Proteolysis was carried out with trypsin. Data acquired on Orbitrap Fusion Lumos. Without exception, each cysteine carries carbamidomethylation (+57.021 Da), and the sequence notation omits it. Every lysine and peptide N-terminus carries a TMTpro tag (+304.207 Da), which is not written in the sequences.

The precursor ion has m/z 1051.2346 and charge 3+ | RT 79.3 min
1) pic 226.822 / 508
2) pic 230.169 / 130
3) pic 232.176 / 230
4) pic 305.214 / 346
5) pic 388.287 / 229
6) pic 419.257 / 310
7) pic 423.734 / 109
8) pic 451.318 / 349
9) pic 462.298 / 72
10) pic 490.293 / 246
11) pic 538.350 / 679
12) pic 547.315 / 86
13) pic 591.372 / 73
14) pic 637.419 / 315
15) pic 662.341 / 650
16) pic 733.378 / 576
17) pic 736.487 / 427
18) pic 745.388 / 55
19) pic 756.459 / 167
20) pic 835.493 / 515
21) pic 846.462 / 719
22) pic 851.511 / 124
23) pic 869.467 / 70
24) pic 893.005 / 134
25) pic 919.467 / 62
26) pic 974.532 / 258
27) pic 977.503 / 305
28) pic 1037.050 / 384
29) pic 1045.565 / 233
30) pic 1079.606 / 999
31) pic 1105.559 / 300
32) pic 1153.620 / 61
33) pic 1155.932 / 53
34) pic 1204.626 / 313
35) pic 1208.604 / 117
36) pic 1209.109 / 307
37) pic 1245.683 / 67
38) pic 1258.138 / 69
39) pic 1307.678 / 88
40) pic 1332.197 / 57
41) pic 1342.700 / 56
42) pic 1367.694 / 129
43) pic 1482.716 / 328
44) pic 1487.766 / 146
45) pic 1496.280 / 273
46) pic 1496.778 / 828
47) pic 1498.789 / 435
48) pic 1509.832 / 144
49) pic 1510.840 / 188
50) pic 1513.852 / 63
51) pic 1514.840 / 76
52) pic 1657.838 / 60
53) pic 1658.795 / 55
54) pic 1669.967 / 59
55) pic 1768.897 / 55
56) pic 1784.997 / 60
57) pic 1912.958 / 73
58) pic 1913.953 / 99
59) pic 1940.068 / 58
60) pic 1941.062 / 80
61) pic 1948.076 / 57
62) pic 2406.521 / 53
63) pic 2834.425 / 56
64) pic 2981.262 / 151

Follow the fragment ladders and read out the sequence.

From precursor m/z 1051.2346 and charge 3+, the neutral mass comes to 3150.682 Da.

Reading from the C-terminal end, the y series starts at water plus a proton (19.018):
y1 451.318: +432.300 = K(+304.21)
y2 538.350: +87.032 = S
y3 637.419: +99.069 = V
y4 736.487: +99.068 = V
y5 851.511: +115.024 = D
y7 1079.606: +228.095 = a gap consistent with D + L/I, or E + V, or M + P, or N + N
y 1669.967: +590.361 = a stretch that the mass alone does not identify
y 1784.997: +115.030 = D
y 1948.076: +163.079 = Y
Step from the final y ion to the whole peptide (MH+): 1203.61 = a stretch that the mass alone does not identify

b ladder as read from the N-terminus, with a proton (1.007) as the base:
b1 419.257: +418.250 = N with the terminal +304.21
b2 490.293: +71.036 = A
b3 547.315: +57.022 = G
b4 662.341: +115.026 = D
b5 733.378: +71.037 = A
b6 846.462: +113.084 = L/I
b7 977.503: +131.041 = M
b8 1105.559: +128.056 = Q
b9 1204.626: +99.067 = V
b10 1367.694: +163.068 = Y
b11 1482.716: +115.022 = D

Reading, N- to C-terminus: NAGDALMQVYD[gap 590.361][gap 228.095]DVVSK (unresolved stretches are given as masses). I and L are not distinguished.

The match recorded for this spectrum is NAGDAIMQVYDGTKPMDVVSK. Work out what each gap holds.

Gap 590.361 -> GTK(+304.21) (590.371)
Gap 228.095 -> PM (228.093)
The whole peptide comes to 3150.687 Da, against 3150.682 measured.

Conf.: 99%
Labelled peaks:
- y7, 1079.606
- b6, 846.462
- y2, 538.350
- b4, 662.341
- b5, 733.378
- y10++, 835.493
- y4, 736.487
- b14++, 1037.050
- y1, 451.318
- tag ion, 305.214
- b11, 1482.716
- y3, 637.419
- b9, 1204.626
- b1, 419.257
- b17++ isotope, 1209.109
- b7, 977.503
- b8, 1105.559
- y12++, 974.532
- b2, 490.293
- precursor-NH3+++, 1045.565
- y8++, 756.459
- y11++, 893.005
- b10, 1367.694
- y5, 851.511
- b17++, 1208.604
- b19++, 1307.678
- b3, 547.315
- a2, 462.298
- b18++, 1258.138
- y17++, 1245.683
- y15++, 1153.620
- y11, 1784.997
- y10, 1669.967
- y12, 1948.076